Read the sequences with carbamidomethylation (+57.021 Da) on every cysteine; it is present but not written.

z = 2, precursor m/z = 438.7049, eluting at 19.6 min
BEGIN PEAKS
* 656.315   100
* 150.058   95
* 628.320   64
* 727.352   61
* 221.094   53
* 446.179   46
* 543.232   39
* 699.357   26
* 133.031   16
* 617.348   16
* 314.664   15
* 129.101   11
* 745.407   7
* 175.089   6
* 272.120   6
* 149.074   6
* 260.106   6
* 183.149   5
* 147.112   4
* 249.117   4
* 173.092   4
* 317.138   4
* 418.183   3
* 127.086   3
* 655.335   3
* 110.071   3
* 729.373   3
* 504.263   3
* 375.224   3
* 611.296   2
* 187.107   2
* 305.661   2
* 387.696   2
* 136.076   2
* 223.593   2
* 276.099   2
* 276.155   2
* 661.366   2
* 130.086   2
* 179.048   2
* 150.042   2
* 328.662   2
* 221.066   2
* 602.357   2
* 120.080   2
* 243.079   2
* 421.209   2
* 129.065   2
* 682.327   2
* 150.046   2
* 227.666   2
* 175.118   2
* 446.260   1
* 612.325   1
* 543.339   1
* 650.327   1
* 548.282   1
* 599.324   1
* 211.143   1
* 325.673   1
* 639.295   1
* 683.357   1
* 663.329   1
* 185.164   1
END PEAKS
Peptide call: RCEPIAM (90%)
Modified residues: only the fixed ones; Error: -4.7 ppm; Bonds covered: 5 of 6; Organism: Homo sapiens; Neutral mass: 875.395 Da; Peptide ends: one end was not made by the enzyme; Order not fixed by the main ion series: R1-C2
Labelled peaks: 150.058: y1, 183.149: PI-CO internal, 211.143: PI internal, 221.094: y2, 272.120: b4²⁺, 317.138: b2, 328.662: b5²⁺, 418.183: a3, 446.179: b3, 543.232: b4, 628.320: a5, 639.295: b5-NH3, 656.315: b5, 699.357: a6, 727.352: b6

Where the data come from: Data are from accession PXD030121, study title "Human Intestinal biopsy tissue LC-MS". In terms of species, the sample is from Homo sapiens. Sample conditions: material: colon biopsy tissue; clinical group: severe ulcerative colitis; treatment: none (no infliximab history). Enzyme used for proteolysis: trypsin. Spectra from Orbitrap Exploris 480, fragmentation method HCD.